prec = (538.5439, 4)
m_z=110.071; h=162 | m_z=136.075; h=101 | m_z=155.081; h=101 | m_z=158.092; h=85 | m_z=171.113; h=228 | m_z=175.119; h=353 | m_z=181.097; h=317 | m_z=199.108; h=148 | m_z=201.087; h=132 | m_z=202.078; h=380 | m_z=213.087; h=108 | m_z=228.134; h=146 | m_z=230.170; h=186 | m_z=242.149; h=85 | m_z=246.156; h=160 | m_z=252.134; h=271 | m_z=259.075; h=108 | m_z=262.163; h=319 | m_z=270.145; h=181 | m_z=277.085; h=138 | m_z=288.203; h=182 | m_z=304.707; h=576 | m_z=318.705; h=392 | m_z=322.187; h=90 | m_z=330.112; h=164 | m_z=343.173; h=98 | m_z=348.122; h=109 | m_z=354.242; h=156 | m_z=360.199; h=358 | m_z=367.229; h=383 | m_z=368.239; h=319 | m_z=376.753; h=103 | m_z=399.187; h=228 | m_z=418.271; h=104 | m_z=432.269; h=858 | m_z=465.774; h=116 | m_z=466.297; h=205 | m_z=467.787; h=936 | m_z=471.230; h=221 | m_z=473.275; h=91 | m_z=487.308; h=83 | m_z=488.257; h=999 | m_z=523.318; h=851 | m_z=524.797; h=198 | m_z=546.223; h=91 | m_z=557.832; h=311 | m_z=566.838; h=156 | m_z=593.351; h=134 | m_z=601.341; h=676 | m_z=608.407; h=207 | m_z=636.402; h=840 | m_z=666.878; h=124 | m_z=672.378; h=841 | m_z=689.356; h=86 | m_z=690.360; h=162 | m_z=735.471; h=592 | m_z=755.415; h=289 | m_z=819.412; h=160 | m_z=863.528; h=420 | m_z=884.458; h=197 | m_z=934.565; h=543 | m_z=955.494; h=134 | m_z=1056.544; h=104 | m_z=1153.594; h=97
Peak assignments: 175.119 [y_1 +R] | 246.156 [y_2 +A] | 360.199 [y_3 +N] | 488.257 [y_4 +Q] | 601.341 [y_5 +L] | 672.378 [y_6 +A] | 819.412 [y_7 +M[+15.9949]] | 367.229 [b_1 +[+229.1629]-H] | 466.297 [b_2 +V] | 523.318 [b_3 +G] | 262.163 [b_3^2+] | 636.402 [b_4 +I] | 318.705 [b_4^2+] | 735.471 [b_5 +V] | 368.239 [b_5^2+] | 863.528 [b_6 +Q] | 432.269 [b_6^2+] | 934.565 [b_7 +A] | 467.787 [b_7^2+] | 566.838 [b_9^2+ +PT] | 666.878 [b_11^2+ +AE] | 158.092 [y_1-17] | 343.173 [y_3-17] | 471.230 [y_4-17] | 755.415 [y_7-64] | 955.494 [y_9-64] | 1056.544 [y_10-64] | 1153.594 [y_11-64] | 884.458 [y_17-17^2+] | 557.832 [b_9-18^2+] | 593.351 [b_10-18^2+] | 608.407 [a_4] | 171.113 [int(GI)] | 181.097 [int(PT-18)] | 199.108 [int(PT)] | 201.087 [int(AE)] | 228.134 [int(VQ)] | 242.149 [int(LQ)] | 252.134 [int(APT-18)] | 259.075 [int(EM[+15.9949]-18)] | 270.145 [int(APT)] | 277.085 [int(EM[+15.9949])] | 330.112 [int(AEM[+15.9949]-18)] | 348.122 [int(AEM[+15.9949])] | 399.187 [int(PTAE)] | 546.223 [int(PTAEM[+15.9949])] | 110.071 [imm. H] | 230.170 [intact tag]
Sequence: [+229.1629]-HVGIVQAPTAEM[+15.9949]ALQNAR
Probability: 99%
Calculated monoisotopic mass: 2150.1469 Da | Precursor error: -0.2 ppm | Cleavages seen: 15 of 17 | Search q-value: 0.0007 | Source protein: 1,2-phenylacetyl-CoA epoxidase subunit B (EU348_20030, A0A411DSN4) | Neutral mass: 2150.146 Da

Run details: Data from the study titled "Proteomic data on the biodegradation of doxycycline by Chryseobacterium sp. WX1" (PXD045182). The sample is from Chryseobacterium sp. P567. The sample: strain: WX1; material: cells; time: 24 h; medium: doxycycline degradation medium. The digest was prepared with trypsin. Fragmentation was carried out by HCD, with Orbitrap Exploris 480 as the instrument.